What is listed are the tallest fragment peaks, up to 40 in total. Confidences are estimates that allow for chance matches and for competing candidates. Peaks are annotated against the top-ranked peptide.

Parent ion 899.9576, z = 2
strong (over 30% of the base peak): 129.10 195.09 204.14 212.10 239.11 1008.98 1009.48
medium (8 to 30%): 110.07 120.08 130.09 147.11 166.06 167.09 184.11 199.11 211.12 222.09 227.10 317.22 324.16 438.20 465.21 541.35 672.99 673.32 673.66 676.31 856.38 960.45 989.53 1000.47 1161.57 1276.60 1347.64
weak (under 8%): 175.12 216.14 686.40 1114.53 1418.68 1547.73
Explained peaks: 147.11 = y1 +K | 216.14 = b2 +SK | 129.10 = y1-H2O | 130.09 = y1-NH3 | 199.11 = b2-NH3
Leading candidate: SKLDEATYGSADSLITK
Probability correct: 60%
Observed mass: 1797.901 Da

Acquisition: Digest: trypsin. Fragmented by HCD.